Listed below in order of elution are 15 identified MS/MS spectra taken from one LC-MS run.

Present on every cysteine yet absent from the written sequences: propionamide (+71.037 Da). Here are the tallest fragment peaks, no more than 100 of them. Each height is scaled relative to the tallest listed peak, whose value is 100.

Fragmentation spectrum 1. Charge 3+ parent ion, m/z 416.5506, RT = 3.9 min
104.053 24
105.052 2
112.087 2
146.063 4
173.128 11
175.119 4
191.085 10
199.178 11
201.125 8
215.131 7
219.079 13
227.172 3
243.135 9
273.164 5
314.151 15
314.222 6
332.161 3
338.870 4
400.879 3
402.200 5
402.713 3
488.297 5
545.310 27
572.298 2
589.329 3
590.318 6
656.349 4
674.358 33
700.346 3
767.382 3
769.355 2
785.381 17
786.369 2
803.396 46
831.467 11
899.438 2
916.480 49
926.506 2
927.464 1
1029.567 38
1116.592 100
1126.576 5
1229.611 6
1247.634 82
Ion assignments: y1 +R = 175.119, y4 +GQK = 488.297, y5 +G = 545.310, y5^2 = 273.164, y6 +E = 674.358, y7 +E = 803.396, y7^2 = 402.200, y8 +I = 916.480, y9 +L = 1029.567, y10 +S = 1116.592, b2 +MS = 219.079, b3 +L = 332.161, y6-H2O = 656.349, y7-H2O = 785.381, y7-NH3 = 786.369, b3-H2O = 314.151, a2 = 191.085, precursor = 1247.634, internal IE = 243.135, imm(M) = 104.053, imm(R-NH3) = 112.087
First choice: MSLIEEGGQKR
Certainty: 99%
Other candidates: nothing close

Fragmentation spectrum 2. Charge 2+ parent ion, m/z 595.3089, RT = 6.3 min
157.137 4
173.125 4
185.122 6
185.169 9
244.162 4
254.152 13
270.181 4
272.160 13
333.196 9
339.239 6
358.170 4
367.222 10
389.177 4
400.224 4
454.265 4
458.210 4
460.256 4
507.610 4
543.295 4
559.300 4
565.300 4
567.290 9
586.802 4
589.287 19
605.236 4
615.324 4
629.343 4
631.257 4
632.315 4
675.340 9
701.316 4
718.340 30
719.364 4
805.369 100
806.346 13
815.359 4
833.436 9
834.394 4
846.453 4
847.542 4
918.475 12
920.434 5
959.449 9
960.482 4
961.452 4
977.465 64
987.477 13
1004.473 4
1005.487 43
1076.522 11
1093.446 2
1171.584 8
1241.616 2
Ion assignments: y4 = 460.256, y5 +E = 589.287, y6 +E = 718.340, y7 +S = 805.369, y9 +SI = 1005.487, y10 +A = 1076.522, b3 +LAS = 272.160, y6-NH3 = 701.316, y9-H2O = 987.477, b3-H2O = 254.152, b5-H2O = 454.265, a3 = 244.162, precursor-NH3^2 = 586.802
First choice: LASISEEGVER
Certainty: 99%
Other candidates: nothing close

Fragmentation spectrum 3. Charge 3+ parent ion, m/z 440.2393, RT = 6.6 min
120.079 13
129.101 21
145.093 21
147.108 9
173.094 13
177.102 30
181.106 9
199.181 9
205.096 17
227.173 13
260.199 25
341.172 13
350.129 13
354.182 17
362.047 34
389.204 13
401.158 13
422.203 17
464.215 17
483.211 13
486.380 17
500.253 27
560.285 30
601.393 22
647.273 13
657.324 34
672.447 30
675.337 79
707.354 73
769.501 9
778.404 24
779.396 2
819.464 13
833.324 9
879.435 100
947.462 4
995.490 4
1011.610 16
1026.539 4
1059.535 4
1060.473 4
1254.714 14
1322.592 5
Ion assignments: y2 +LK = 260.199, y5 +DLI = 601.393, y7 +M[+15.9949]A = 819.464, b4 = 500.253, b5 +M[+15.9949] = 647.273, y1-H2O = 129.101, b3-H2O = 354.182, b4-NH3 = 483.211
First choice: KDQQM[+15.9949]ADLILK
Certainty: 90%
Other candidates: nothing close

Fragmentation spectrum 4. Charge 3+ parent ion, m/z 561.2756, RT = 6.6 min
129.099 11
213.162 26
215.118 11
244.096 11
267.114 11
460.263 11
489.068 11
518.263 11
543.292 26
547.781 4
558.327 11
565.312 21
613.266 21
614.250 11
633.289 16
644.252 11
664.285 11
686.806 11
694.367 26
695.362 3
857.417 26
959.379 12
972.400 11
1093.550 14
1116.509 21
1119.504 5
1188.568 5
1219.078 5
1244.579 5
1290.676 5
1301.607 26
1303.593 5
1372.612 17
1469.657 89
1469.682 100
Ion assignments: y4 = 565.312, y6 +YE = 857.417, y9 +GSD = 1116.509, y12 +AGQ = 1372.612, y12^2 = 686.806, y13 +P = 1469.657, b2 +IV = 213.162
First choice: IVPAGQGSDYEDFKR
Certainty: 90%
Other candidates: nothing close

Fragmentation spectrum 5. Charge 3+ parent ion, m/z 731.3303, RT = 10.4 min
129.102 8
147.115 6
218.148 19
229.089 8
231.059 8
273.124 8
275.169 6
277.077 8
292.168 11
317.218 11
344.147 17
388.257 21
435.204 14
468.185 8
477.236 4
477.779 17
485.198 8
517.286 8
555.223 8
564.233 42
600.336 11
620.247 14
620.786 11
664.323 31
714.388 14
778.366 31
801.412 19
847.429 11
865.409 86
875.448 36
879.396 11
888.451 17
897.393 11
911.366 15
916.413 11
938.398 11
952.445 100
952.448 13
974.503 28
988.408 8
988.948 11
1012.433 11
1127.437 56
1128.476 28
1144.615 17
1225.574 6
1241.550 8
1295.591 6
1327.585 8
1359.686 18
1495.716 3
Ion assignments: y1 +K = 147.115, y2 +A = 218.148, y3 +V = 317.218, y4 +A = 388.257, y6 +M[+15.9949]E = 664.323, y7 +N = 778.366, y8 +S = 865.409, y9 +S = 952.445, y12 +DDL = 1295.591, b7 = 897.393, b8 +D = 1012.433, b9 +D = 1127.437, b9^2 = 564.233, b10^2 +L = 620.786, b11 +S = 1327.585, b16^2 = 938.398, y1-H2O = 129.102, y6-CH4SO = 600.336, y8-CH4SO = 801.412, b7-H2O = 879.396, b9-H2O^2 = 555.223, internal YK = 292.168, internal IDD = 344.147
First choice: SEYKM[+15.9949]EIDDLSSNM[+15.9949]EAVAK
Certainty: 95%
Other candidates: SEYKM[+15.9949]EIDDLSSNMESVAK [5%]
More than one sequence is compatible with the scan.

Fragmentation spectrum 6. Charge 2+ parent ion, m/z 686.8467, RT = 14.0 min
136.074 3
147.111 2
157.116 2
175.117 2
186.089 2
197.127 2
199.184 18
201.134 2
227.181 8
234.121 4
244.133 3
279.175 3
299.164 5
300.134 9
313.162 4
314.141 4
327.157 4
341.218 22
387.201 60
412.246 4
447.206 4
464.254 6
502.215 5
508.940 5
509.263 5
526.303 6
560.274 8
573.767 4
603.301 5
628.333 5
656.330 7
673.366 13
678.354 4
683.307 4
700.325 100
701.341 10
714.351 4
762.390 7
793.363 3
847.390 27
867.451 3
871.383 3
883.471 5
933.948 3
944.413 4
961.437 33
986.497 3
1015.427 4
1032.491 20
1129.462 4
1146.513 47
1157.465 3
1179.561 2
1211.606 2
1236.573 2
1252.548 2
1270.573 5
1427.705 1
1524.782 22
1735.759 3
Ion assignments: y1 +R = 175.117, y3 +PD = 387.201, y6 +PTD = 700.325, y7 +F = 847.390, y8 +N = 961.437, y9 +A = 1032.491, y10 +N = 1146.513, y10^2 = 573.767, b3 +LIN = 341.218, b5 +AN = 526.303, b6 +F = 673.366, b9 +PTD = 986.497, y6-NH3 = 683.307, y8-NH3 = 944.413, b5-NH3 = 509.263, b6-NH3 = 656.330, a2 = 199.184, internal NA = 186.089
First choice: LINANFPTDPDR
Certainty: 99%
Other candidates: nothing close

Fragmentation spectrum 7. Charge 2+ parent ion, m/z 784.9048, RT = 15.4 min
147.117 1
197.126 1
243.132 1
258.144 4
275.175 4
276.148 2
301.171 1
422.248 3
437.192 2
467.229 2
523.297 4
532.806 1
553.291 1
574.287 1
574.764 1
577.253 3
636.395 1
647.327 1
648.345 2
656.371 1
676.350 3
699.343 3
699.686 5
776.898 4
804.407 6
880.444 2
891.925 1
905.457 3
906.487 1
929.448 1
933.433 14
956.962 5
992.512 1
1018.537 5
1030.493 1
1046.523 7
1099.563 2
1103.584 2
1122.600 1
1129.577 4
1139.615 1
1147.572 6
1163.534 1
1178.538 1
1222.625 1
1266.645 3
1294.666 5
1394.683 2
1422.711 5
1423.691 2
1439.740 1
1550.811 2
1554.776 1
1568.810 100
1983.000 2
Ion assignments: y1 +K = 147.117, y2 +Q = 275.175, y3 +F = 422.248, y4 +T = 523.297, y9 = 1139.615, b3 +GRS = 301.171, b6 +EFV = 676.350, b7 +Q = 804.407, b8 +E = 933.433, b8^2 = 467.229, b9 +I = 1046.523, b10 +T = 1147.572, b10^2 = 574.287, b11 +F = 1294.666, b12 +Q = 1422.711, y2-NH3 = 258.144, y9-NH3 = 1122.600, b10-H2O = 1129.577, a8 = 905.457, a9 = 1018.537
First choice: GRSEFVQEITFQK
Certainty: 99%
Other candidates: nothing close

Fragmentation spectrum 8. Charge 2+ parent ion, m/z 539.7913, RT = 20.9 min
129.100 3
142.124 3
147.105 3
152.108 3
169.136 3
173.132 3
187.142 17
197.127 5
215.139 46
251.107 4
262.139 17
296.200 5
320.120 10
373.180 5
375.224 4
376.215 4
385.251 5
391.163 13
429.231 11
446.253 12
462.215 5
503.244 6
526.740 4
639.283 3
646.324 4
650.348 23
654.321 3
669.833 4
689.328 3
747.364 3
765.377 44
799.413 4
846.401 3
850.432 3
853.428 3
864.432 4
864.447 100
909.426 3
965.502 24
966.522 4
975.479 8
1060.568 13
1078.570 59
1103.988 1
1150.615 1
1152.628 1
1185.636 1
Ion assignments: y2 +DK = 262.139, y3 +I = 375.224, y6 +GFA = 650.348, y7 +D = 765.377, y8 +V = 864.447, y9 +T = 965.502, b2 +LT = 215.139, b4 +VD = 429.231, y7-H2O = 747.364, b2-H2O = 197.127, b3-H2O = 296.200, a2 = 187.142, precursor = 1078.570, internal DGFA = 391.163
First choice: LTVDGFAIDK
Certainty: 99%
Other candidates: nothing close

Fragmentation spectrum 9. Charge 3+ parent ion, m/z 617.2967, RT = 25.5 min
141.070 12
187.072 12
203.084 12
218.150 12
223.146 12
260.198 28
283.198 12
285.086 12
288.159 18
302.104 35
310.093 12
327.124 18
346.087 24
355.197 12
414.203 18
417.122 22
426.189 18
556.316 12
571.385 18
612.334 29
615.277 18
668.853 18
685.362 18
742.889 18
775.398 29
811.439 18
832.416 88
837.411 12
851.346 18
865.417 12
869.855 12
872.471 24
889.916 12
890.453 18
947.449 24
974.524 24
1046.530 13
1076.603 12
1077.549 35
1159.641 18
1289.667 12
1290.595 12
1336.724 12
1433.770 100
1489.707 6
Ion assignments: y2 +LK = 260.198, y9 = 1076.603, y11 +IM[+15.9949] = 1336.724, y11^2 = 668.853, y12 +P = 1433.770, y14^2 +DD = 832.416, y15^2 +D = 889.916, b2 +AD = 187.072, b3 +D = 302.104, b4 +D = 417.122, internal DDD = 346.087
First choice: ADDDPIM[+15.9949]GFHQSFILK
Certainty: 90%
Other candidates: nothing close

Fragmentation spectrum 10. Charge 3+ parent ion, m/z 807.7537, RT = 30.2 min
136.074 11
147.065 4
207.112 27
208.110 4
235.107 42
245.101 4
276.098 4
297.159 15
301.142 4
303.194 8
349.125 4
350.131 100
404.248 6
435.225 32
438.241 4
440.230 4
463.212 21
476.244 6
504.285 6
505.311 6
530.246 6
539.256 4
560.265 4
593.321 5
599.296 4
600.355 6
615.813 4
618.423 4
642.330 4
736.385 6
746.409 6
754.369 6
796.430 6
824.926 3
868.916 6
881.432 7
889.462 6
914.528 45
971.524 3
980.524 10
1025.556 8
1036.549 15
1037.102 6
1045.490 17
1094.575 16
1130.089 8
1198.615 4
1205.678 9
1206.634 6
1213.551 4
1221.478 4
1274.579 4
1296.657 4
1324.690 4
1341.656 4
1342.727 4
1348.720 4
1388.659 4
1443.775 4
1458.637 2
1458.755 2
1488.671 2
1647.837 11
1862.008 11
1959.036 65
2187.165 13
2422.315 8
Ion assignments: y4 = 404.248, y9 = 914.528, y12 +HYQ = 1342.727, y13 +T = 1443.775, y15 +GF = 1647.837, y17 +TL = 1862.008, y18 +P = 1959.036, y19^2 +L = 1036.549, y20 +D = 2187.165, b2 +YA = 235.107, b3 +D = 350.131, b4 +L = 463.212, b5 +P = 560.265, b13^2 = 754.369, y10-NH3 = 1025.556, y12-H2O = 1324.690, y18-NH3^2 = 971.524, a2 = 207.112, a4 = 435.225, imm(Y) = 136.074
First choice: YADLPTLGFTHYQPAQLTTVGK
Certainty: 90%
Other candidates: nothing close

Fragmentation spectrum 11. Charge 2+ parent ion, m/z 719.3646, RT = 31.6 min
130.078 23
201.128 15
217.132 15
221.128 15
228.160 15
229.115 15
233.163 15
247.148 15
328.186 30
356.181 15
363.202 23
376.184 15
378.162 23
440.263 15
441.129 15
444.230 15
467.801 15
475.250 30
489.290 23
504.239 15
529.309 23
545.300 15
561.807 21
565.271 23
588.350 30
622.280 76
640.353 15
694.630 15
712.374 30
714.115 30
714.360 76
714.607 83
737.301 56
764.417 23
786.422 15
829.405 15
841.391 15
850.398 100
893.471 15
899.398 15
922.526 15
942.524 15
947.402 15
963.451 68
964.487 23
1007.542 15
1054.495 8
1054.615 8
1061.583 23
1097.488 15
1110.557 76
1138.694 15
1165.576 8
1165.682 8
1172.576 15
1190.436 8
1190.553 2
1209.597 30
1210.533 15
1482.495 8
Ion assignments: y3 +STR = 363.202, y6 +GSD = 622.280, y7 +D = 737.301, y8 +L = 850.398, y10 +FL = 1110.557, y11 +V = 1209.597, b2 +DI = 229.115, b3 +V = 328.186, b4 +F = 475.250, b5 +L = 588.350
First choice: DIVFLLDGSDSTR
Certainty: 99%
Other candidates: nothing close

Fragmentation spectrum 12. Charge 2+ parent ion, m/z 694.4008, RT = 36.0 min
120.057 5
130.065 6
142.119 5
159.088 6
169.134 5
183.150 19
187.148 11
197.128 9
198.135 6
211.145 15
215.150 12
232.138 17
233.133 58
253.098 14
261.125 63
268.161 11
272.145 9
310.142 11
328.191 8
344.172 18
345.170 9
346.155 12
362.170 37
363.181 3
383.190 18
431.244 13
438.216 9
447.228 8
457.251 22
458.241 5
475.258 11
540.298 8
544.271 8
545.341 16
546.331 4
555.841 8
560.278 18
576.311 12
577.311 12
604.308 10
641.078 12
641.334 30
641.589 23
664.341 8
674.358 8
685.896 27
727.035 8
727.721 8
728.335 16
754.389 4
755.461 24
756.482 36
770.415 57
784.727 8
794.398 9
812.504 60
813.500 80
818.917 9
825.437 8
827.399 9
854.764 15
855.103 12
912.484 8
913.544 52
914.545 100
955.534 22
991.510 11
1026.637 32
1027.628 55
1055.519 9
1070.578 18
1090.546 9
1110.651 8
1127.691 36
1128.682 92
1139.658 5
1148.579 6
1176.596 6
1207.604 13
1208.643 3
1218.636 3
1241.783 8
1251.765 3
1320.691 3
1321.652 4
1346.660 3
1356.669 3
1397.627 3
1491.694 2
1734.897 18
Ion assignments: y2 +GR = 232.138, y5 +SII = 545.341, y8 +GPL = 812.504, y9 +T = 913.544, y10 +L = 1026.637, y11 +T = 1127.691, b2 +M[+15.9949]L = 261.125, b3 +T = 362.170, b4 +L = 475.258, b5 +T = 576.311, y11-NH3 = 1110.651, b2-CH4SO = 197.128, b4-H2O = 457.251, b9-H2O = 912.484, a2 = 233.133, precursor-NH3^2 = 685.896
First choice: M[+15.9949]LTLTGPLSIIGR
Certainty: 99%
Other candidates: nothing close
Probably co-isolated: LTPIGDPTM[+15.9949]VVEWLHDGKPLEAANR, 4+, precursor 694.61. Ions: y5 = 560.278, y7 = 770.415, y9 = 955.534, y15 = 1734.897

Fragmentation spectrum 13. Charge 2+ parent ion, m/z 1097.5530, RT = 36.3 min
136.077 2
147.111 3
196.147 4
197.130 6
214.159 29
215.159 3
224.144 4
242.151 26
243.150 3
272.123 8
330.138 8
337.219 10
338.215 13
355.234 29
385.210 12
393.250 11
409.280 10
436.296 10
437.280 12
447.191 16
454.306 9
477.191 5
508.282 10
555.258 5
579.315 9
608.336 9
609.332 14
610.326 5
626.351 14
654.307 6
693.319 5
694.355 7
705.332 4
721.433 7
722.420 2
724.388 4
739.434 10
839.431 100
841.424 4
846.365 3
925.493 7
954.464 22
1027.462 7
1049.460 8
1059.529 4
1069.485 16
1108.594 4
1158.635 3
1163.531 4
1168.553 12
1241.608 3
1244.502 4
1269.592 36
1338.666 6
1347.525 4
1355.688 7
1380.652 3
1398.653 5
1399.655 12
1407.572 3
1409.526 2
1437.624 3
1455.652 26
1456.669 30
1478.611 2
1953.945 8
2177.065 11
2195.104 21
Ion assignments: y1 +K = 147.111, y3 +FV = 393.250, y4 +D = 508.282, y5 +A = 579.315, y7 +PY = 839.431, y8 +D = 954.464, y9 +D = 1069.485, y10 +V = 1168.553, y11 +T = 1269.592, y12 +E = 1398.653, y13 +G = 1455.652, b2 +QI = 242.151, b3 +L = 355.234, b4 +V = 454.306, b6 +GD = 626.351, b7 +I = 739.434, b9 +GE = 925.493, b13 = 1355.688, y12-H2O = 1380.652, b3-H2O = 337.219, b4-H2O = 436.296, b4-NH3 = 437.280, b6-H2O = 608.336, b6-NH3 = 609.332, b7-H2O = 721.433, b7-NH3 = 722.420, b11-NH3 = 1108.594, b13-NH3 = 1338.666, a2 = 214.159, internal VGD = 272.123, internal LVGD = 385.210, internal DPYA = 447.191, imm(Y) = 136.077
First choice: QILVGDIGETVDDPYADFVK
Certainty: 99%
Other candidates: nothing close

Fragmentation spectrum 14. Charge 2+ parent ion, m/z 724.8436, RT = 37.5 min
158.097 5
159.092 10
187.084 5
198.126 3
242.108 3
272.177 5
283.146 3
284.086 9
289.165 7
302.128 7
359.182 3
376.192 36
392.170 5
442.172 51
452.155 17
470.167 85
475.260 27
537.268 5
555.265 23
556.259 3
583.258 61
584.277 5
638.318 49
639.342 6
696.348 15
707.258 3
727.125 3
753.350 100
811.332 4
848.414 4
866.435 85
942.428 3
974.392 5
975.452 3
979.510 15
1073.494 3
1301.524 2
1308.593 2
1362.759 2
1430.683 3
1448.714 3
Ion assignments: y2 +NR = 289.165, y3 +S = 376.192, y4 +V = 475.260, y5 +Y = 638.318, y6 +D = 753.350, y7 +I = 866.435, y8 +L = 979.510, b3 +[-17.0265]-QGD = 284.086, b4 +W = 470.167, b5 +L = 583.258, b9 = 1073.494, y7-H2O = 848.414, b4-H2O = 452.155, a4 = 442.172, imm(W) = 159.092
First choice: [-17.0265]-QGDWLIDYVSNR
Certainty: 99%
Other candidates: nothing close

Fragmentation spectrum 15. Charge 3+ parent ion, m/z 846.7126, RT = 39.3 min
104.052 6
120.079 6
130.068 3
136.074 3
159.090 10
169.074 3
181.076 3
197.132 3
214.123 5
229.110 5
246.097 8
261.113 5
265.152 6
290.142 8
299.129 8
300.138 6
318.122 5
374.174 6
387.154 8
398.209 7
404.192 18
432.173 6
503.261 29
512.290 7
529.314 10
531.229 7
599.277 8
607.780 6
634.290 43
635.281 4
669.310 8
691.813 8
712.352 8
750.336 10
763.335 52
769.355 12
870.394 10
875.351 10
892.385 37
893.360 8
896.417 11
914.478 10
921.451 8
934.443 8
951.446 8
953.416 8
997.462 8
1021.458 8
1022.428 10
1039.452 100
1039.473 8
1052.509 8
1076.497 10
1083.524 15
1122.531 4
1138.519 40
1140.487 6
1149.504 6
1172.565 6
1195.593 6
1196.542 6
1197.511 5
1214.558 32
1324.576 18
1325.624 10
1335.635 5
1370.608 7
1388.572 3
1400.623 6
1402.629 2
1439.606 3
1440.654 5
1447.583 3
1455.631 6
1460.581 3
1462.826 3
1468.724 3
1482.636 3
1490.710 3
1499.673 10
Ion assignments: y2 +DR = 290.142, y3 +N = 404.192, y4 +V = 503.261, y5 +M = 634.290, y6 +E = 763.335, y7 +E = 892.385, y8 +F = 1039.452, y9 +V = 1138.519, y10 +W = 1324.576, y11 +M = 1455.631, b6 = 769.355, b7 +T = 870.394, b9 +VN = 1083.524, b10 +M = 1214.558, b10^2 = 607.780, b11 +W = 1400.623, b12 +V = 1499.673, y7-NH3 = 875.351, y8-H2O = 1021.458, y8-NH3 = 1022.428, b8-H2O = 951.446, b10-H2O = 1196.542, b10-NH3 = 1197.511, b10-NH3^2 = 599.277, b11-H2O^2 = 691.813, internal NMW = 432.173, imm(M) = 104.052, imm(F) = 120.079, imm(Y) = 136.074, imm(W) = 159.090
First choice: YDKFNTTVNMWVFEEMVNDR
Certainty: 90%
Other candidates: nothing close

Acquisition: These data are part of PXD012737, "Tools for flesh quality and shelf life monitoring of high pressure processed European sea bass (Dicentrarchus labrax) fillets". Taxonomy: Dicentrarchus labrax. The digestion used trypsin. Recorded on TripleTOF 5600.